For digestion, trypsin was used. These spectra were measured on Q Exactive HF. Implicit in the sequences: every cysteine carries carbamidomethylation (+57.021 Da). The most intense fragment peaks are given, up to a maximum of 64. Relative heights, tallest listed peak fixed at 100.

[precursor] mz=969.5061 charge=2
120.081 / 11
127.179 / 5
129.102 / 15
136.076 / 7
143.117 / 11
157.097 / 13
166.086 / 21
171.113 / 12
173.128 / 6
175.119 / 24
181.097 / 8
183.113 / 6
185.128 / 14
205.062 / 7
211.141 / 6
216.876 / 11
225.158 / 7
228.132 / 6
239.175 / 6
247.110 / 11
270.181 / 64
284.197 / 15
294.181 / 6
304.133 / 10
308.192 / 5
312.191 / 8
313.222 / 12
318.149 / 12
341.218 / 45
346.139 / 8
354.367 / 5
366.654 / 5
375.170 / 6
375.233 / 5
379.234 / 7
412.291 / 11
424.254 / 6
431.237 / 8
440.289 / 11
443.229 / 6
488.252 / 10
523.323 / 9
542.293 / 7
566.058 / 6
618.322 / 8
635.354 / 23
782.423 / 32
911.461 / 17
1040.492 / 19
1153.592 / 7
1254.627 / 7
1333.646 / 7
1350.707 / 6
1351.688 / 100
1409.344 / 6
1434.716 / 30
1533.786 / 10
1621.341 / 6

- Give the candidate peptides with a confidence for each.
  GVLAVM[+15.9949]PTIEEFPYTVR - very strong, 99%

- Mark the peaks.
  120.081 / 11 F immonium
127.179 / 5 unknown
129.102 / 15 a(2)
136.076 / 7 Y immonium
143.117 / 11 internal AV-28
157.097 / 13 b(2)
166.086 / 21 unknown
171.113 / 12 internal AV
173.128 / 6 unknown
175.119 / 24 y(1)
181.097 / 8 unknown
183.113 / 6 unknown
185.128 / 14 internal LA
205.062 / 7 unknown
211.141 / 6 unknown
216.876 / 11 unknown
225.158 / 7 unknown
228.132 / 6 unknown
239.175 / 6 unknown
247.110 / 11 internal VM[+15.9949]
270.181 / 64 b(3)
284.197 / 15 internal VLA
294.181 / 6 internal PTI-18
304.133 / 10 unknown
308.192 / 5 unknown
312.191 / 8 internal PTI
313.222 / 12 a(4)
318.149 / 12 internal AVM[+15.9949]
341.218 / 45 b(4)
346.139 / 8 unknown
354.367 / 5 unknown
366.654 / 5 unknown
375.170 / 6 unknown
375.233 / 5 y(3)
379.234 / 7 unknown
412.291 / 11 a(5)
424.254 / 6 unknown
431.237 / 8 unknown
440.289 / 11 b(5)
443.229 / 6 unknown
488.252 / 10 unknown
523.323 / 9 b(6)-64
542.293 / 7 unknown
566.058 / 6 unknown
618.322 / 8 y(5)-17
635.354 / 23 y(5)
782.423 / 32 y(6)
911.461 / 17 y(7)
1040.492 / 19 y(8)
1153.592 / 7 y(9)
1254.627 / 7 y(10)
1333.646 / 7 unknown
1350.707 / 6 unknown
1351.688 / 100 y(11)
1409.344 / 6 unknown
1434.716 / 30 y(12)-64
1533.786 / 10 y(13)-64
1621.341 / 6 unknown